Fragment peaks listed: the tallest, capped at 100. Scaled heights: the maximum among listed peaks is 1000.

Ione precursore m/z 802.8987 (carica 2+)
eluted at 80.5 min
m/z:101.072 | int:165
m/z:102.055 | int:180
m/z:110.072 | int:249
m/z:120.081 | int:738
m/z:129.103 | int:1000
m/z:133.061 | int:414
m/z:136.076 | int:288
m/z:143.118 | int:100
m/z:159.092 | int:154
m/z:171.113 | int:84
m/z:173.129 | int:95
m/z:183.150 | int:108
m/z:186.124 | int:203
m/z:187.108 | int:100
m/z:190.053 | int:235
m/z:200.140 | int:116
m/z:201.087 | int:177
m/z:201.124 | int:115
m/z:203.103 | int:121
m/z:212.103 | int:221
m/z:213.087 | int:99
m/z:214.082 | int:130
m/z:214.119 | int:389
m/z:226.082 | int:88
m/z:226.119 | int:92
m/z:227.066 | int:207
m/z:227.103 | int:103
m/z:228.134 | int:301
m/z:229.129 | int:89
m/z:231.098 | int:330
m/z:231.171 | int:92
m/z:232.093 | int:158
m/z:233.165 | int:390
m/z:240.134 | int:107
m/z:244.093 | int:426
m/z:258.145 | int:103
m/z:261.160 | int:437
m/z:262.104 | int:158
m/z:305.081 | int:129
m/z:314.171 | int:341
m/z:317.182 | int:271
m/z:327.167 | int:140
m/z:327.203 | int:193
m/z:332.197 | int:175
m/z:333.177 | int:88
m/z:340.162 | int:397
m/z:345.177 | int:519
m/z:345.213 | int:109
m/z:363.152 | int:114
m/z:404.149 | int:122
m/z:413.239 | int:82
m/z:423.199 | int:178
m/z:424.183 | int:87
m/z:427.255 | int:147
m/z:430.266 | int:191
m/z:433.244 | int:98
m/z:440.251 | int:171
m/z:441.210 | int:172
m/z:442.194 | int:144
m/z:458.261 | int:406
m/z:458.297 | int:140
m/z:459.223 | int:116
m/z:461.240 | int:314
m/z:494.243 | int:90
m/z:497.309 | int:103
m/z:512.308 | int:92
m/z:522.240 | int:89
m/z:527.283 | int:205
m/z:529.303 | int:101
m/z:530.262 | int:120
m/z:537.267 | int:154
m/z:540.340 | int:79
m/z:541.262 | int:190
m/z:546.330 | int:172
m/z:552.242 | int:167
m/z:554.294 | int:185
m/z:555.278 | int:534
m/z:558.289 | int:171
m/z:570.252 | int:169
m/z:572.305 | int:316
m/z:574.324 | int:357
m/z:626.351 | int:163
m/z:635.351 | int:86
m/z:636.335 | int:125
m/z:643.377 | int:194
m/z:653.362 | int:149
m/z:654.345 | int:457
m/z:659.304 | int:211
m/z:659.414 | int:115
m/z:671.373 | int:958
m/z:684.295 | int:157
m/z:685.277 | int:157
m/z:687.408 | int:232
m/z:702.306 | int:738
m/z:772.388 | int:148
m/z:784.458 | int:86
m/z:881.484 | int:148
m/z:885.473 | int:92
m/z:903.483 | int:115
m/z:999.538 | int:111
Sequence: FLAELLSEPNQTEN 0.99
Modified residues: none
Bond coverage: 9 of 13
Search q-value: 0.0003
Protein: Somatostatin (Sst, P60041)
Position in protein: 52-65
Measured neutral mass: 1603.783 Da
Stretches of unproven order: F1-L2, S7-E8, P9-Q11
Annotation: 120.081 is imm F; 702.306 is y6; 261.160 is b2; 244.093 is y2-H2O; 133.061 is y1; 340.162 is internal PNQ; 233.165 is a2; 574.324 is b5; 314.171 is internal LAE; 461.240 is b4; 687.408 is b6; 102.055 is imm E; 332.197 is b3; 546.330 is a5; 441.210 is internal PNQT; 570.252 is internal PNQTE; 101.072 is imm Q; 262.104 is y2; 685.277 is y6-NH3; 684.295 is y6-H2O; 427.255 is internal LAEL; 659.414 is a6; 903.483 is b8; 363.152 is y3; 433.244 is a4; 885.473 is b8-H2O

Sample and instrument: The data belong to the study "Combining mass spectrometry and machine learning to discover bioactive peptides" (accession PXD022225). In terms of species, the sample is from Mus musculus. Conditions of this sample: material: brain; strain: C57BL/KS; genotype: Lepr db/+; health: lean control; time: age 15 weeks. A protease was not used on the sample before the peptides were measured. Frag. method: HCD.